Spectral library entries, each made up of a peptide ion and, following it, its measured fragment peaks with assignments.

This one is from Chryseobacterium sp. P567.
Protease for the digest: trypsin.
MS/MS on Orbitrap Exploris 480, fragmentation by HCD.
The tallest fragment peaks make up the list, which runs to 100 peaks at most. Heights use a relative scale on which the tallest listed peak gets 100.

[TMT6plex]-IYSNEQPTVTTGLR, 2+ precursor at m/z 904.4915
112.086;3 imm. R-NH3 / 120.081;4 / 136.076;3 imm. Y / 143.118;3 / 158.093;8 y1-NH3 / 173.150;7 / 175.119;34 y1 / 175.156;3 /
181.097;4 / 186.153;5 / 188.160;3 / 199.108;3 / 202.078;56 / 229.186;3 / 230.155;4 / 230.170;100 cleaved tag /
245.125;2 / 248.181;4 / 315.259;39 a1 / 328.198;5 y3-NH3 / 330.234;3 / 343.254;54 b1 / 345.198;3 / 345.224;3 y3 /
358.229;4 / 376.276;5 / 381.213;6 / 409.219;4 / 419.225;2 / 446.273;7 y4 / 454.194;4 / 473.257;6 /
478.323;4 a2 / 506.317;24 b2 / 530.296;4 y5-NH3 / 547.322;6 y5 / 565.355;3 a3 / 588.283;18 / 593.352;7 b3 / 622.830;4 /
646.388;3 y6 / 679.399;3 a4 / 707.394;7 b4 / 735.351;4 / 748.441;3 / 783.368;3 / 801.464;3 / 808.444;5 a5 /
827.465;4 y8-NH3 / 836.432;22 b5 / 844.488;22 y8 / 844.580;3 / 853.465;5 / 863.408;8 / 872.978;3 / 874.473;3 /
882.484;3 / 882.980;28 / 887.479;2 / 895.991;29 / 936.501;6 a6 / 937.504;6 a6 isotope / 947.462;3 b6-NH3 / 956.526;2 /
964.493;32 b6 / 972.543;13 y9 / 1026.469;4 / 1070.492;2 / 1074.492;3 / 1101.600;7 y10 / 1102.590;8 / 1113.502;3 /
1142.687;6 / 1162.596;6 b8 / 1164.587;5 / 1182.568;2 / 1199.617;3 / 1215.639;7 y11 / 1216.635;8 y11 isotope / 1221.552;11 /
1234.671;3 / 1261.671;3 b9 / 1262.665;5 b9 isotope / 1302.671;13 y12 / 1303.667;25 / 1336.583;6 / 1363.719;6 / 1400.620;3 /
1422.712;6 / 1448.720;3 y13-NH3 / 1451.608;3 / 1465.727;20 y13 / 1466.730;56 / 1579.824;12 / 1633.857;3 b13 / 1634.846;7 /
1636.837;9 / 1650.872;14 / 1651.868;32 / 1653.871;34
Match probability: 0.99

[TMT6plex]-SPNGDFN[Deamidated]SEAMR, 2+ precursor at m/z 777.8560
112.087;2 imm. R-NH3 / 115.087;2 / 116.071;2 / 120.081;4 imm. F / 137.614;1 / 157.108;1 y1-H2O / 158.092;6 y1-NH3 / 173.150;3 /
174.069;2 / 175.090;2 / 175.119;26 y1 / 175.156;4 / 186.153;2 / 188.160;3 / 202.078;13 / 212.103;2 int. PN /
230.170;40 cleaved tag / 269.124;1 int. PNG / 287.192;3 / 288.119;3 int. SEA / 289.133;8 y2-NH3 / 289.207;20 a1 / 299.192;1 / 306.159;3 y2 /
316.200;1 / 317.202;44 b1 / 360.170;4 y3-NH3 / 367.125;1 / 376.275;1 / 377.197;17 y3 / 384.152;3 int. PNGD / 403.147;1 int. N[Deamidated]SEA /
500.302;1 a3 / 503.225;1 / 506.239;2 y4 / 528.298;5 b3 / 575.260;3 y5-H2O / 576.245;2 y5-NH3 / 580.754;1 / 585.320;3 b4 /
593.271;100 y5 / 603.330;1 / 619.252;2 / 619.759;3 y11 2+ / 628.360;2 / 646.246;4 int. PNGDFN[Deamidated] / 662.292;6 / 673.263;1 /
682.336;1 b5-H2O / 683.318;2 b5-NH3 / 690.287;5 y6-H2O / 691.275;4 y6-NH3 / 700.346;40 b5 / 708.298;15 y6 / 745.903;2 / 750.432;1 /
762.850;4 / 768.850;11 p-H2O 2+ / 769.342;9 p-NH3 2+ / 819.421;2 a6 / 837.356;2 y7-H2O / 838.345;2 y7-NH3 / 847.413;10 b6 / 855.365;37 y7 /
864.441;2 / 865.425;7 / 890.455;2 / 944.430;2 b7-H2O / 945.414;1 b7-NH3 / 962.441;36 b7 / 962.567;1 / 970.393;2 y8 /
1027.414;5 y9 / 1031.463;3 b8-H2O / 1049.474;4 b8 / 1124.435;2 y10-NH3 / 1141.459;4 y10 / 1150.526;2 a9 / 1160.497;1 b9-H2O / 1178.513;8 b9 /
1220.504;2 y11-H2O / 1221.482;2 y11-NH3 / 1238.510;30 y11 / 1249.553;6 b10 / 1307.533;1 / 1325.540;8 / 1352.600;2 / 1362.561;1 /
1379.559;2 / 1380.579;5 / 1382.563;3 / 1396.577;7 / 1397.579;14
Match probability: 0.99

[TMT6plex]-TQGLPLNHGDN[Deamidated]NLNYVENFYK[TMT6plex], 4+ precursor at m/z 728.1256
110.071;11 imm. H / 119.049;5 / 120.081;37 imm. F / 136.075;100 imm. Y / 201.123;2 int. VE-CO / 202.077;6 / 217.097;2 / 226.082;5 int. EN-H2O /
228.134;4 int. LN / 229.118;4 int. VE / 230.170;19 cleaved tag / 234.123;8 int. NF-CO / 235.144;7 int. YV-CO / 244.092;5 int. EN / 250.118;4 / 262.119;2 int. NF /
263.138;3 int. YV / 283.144;2 / 328.128;3 / 331.218;4 b1 / 343.161;3 int. N[Deamidated]NL / 363.721;2 / 375.272;2 / 376.275;57 y1 /
383.702;3 / 404.234;4 / 459.276;3 b2 / 475.307;5 / 485.292;2 / 491.192;2 / 503.302;22 / 516.297;19 b3 /
531.816;2 / 538.336;3 / 539.191;2 / 539.338;89 y2 / 545.813;5 b8 2+ / 574.324;6 b9 2+ / 601.386;8 a4 / 623.324;3 b10-NH3 2+ /
627.980;6 / 629.254;3 / 629.381;40 b4 / 631.837;19 b10 2+ / 640.844;3 / 643.396;2 / 666.347;3 / 671.392;11 /
680.343;2 b11-H2O 2+ / 680.839;3 b11-NH3 2+ / 686.407;24 y3 / 689.351;28 b11 2+ / 696.396;5 / 700.416;6 / 723.862;3 p-NH3 4+ / 732.374;5 /
737.367;4 b12-H2O 2+ / 737.862;9 b12-NH3 2+ / 746.372;58 b12 2+ / 749.323;3 / 766.309;3 / 780.408;2 / 783.422;7 y4-NH3 / 788.917;9 /
793.907;3 b13-H2O 2+ / 794.404;4 b13-NH3 2+ / 800.448;23 y4 / 802.913;32 b13 2+ / 811.420;3 / 811.522;2 a6 / 837.425;7 / 839.517;11 b6 /
845.937;10 / 850.929;5 b14-H2O 2+ / 851.423;15 b14-NH3 2+ / 856.540;3 / 859.935;70 b14 2+ / 863.363;4 / 880.350;2 / 894.453;3 /
911.478;6 y5-H2O / 912.466;19 y5-NH3 / 918.958;5 / 927.469;12 / 929.490;27 y5 / 932.459;2 b15-H2O 2+ / 932.954;7 b15-NH3 2+ / 940.459;5 /
941.466;27 b15 2+ / 953.559;18 b7 / 991.000;4 b16 2+ / 1011.535;3 y6-NH3 / 1028.561;5 y6 / 1055.524;4 b17 2+ / 1073.470;2 / 1090.486;5 /
1090.618;9 b8 / 1112.545;2 b18 2+ / 1262.669;3 b10 / 1377.695;3 b11
Match probability: 0.98

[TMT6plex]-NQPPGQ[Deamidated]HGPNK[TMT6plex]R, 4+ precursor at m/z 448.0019
110.071;29 imm. H / 112.087;3 imm. R-NH3 / 113.071;2 / 155.081;3 int. PG / 155.126;2 / 157.109;2 y1-H2O / 158.092;3 y1-NH3 / 158.129;2 /
173.150;3 / 175.119;16 y1 / 175.156;3 / 176.160;3 / 181.097;2 / 195.088;3 int. HG / 202.078;31 / 214.129;4 /
221.103;2 / 222.642;8 / 230.170;18 cleaved tag / 236.640;4 / 247.197;2 / 248.181;4 / 254.142;3 / 262.655;17 /
267.108;2 int. Q[Deamidated]H / 276.653;2 / 284.125;2 int. PGQ[Deamidated] / 302.638;4 / 313.189;11 y6 3+ / 316.218;4 a1 / 324.131;2 int. GQ[Deamidated]H / 334.208;4 /
334.637;2 / 338.249;6 / 344.213;43 b1 / 349.234;5 / 361.240;45 / 372.241;5 y4 2+ / 376.276;2 / 393.189;2 /
400.751;28 y5 2+ / 406.913;4 / 407.560;8 y9 3+ / 416.234;6 / 421.182;3 int. PGQ[Deamidated]H / 426.924;13 / 433.311;2 / 439.286;5 /
439.495;2 / 439.778;7 / 439.912;6 y10 3+ / 442.271;2 / 443.996;4 / 444.242;2 / 444.277;22 a2 / 451.250;2 /
455.245;16 b2-NH3 / 460.767;5 y6-NH3 2+ / 469.280;36 y6 2+ / 472.272;89 b2 / 478.204;2 int. PGQ[Deamidated]HG / 483.941;2 / 484.274;2 / 523.783;2 /
524.795;3 / 525.296;5 / 533.801;7 y7 2+ / 544.627;2 / 544.798;3 / 553.307;3 / 553.804;5 y8-NH3 2+ / 562.312;45 y8 2+ /
580.823;4 / 593.321;2 / 601.835;6 / 602.328;12 y9-NH3 2+ / 610.341;3 / 610.838;100 y9 2+ / 611.275;2 / 643.369;4 /
659.366;8 y10 2+ / 675.495;3 / 706.374;2 b5-NH3 / 723.411;2 / 726.445;2 y4-NH3 / 739.463;2 / 740.456;8 / 741.453;13 /
743.474;4 y4 / 780.429;3 / 783.467;6 y5-NH3 / 800.492;6 y5 / 807.419;2 / 835.417;3 b6-NH3 / 852.442;4 b6 / 966.489;5 /
1046.535;3 / 1062.544;4 / 1063.542;12 / 1164.748;2
Match probability: 0.99

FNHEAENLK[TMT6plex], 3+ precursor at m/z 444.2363
110.071;16 imm. H / 120.081;41 imm. F / 141.102;1 / 155.081;1 / 155.118;1 / 156.077;1 / 166.086;2 / 173.092;1 int. EA-CO /
183.076;1 int. EA-H2O / 183.113;3 / 200.139;3 / 201.087;2 int. EA / 202.078;6 / 217.096;2 / 224.114;2 int. NH-CO / 226.082;2 /
230.170;19 cleaved tag / 235.082;4 / 239.114;2 int. HE-CO / 245.183;1 y2 2+ / 248.180;1 / 249.098;2 int. HE-H2O / 250.616;1 / 252.109;8 int. NH /
264.613;1 b4 2+ / 267.109;6 int. HE / 277.621;2 / 280.105;1 / 285.178;2 / 286.134;6 / 294.145;4 / 298.645;1 /
313.244;2 / 320.135;4 int. HEA-H2O / 330.270;2 / 331.253;2 / 334.163;1 / 338.144;3 int. HEA / 350.656;1 / 359.249;2 y1-NH3 /
364.122;1 / 364.653;1 b6 2+ / 375.272;4 / 376.275;100 y1 / 381.152;3 int. NHE / 382.150;4 b3-NH3 / 386.260;2 / 399.177;12 b3 /
409.146;3 / 425.193;1 / 433.297;2 / 435.161;2 / 452.188;3 int. NHEA / 454.277;1 / 467.189;3 int. HEAE / 480.183;2 /
483.197;2 / 489.359;19 y2 / 499.345;2 / 500.225;3 a4 / 510.211;2 b4-H2O / 511.192;4 b4-NH3 / 528.220;13 b4 / 554.236;1 /
564.215;2 / 571.262;2 a5 / 581.232;5 / 586.376;11 y3-NH3 / 599.257;11 b5 / 603.402;6 y3 / 695.272;1 / 697.408;5 /
700.305;2 a6 / 710.288;1 b6-H2O / 711.273;2 b6-NH3 / 715.417;3 y4-NH3 / 728.298;8 b6 / 750.429;1 / 786.452;2 y5-NH3 / 797.321;1 /
814.349;1 a7 / 825.312;2 b7-NH3 / 842.341;5 b7 / 897.487;1 / 915.497;2 y6-NH3
Match probability: 0.99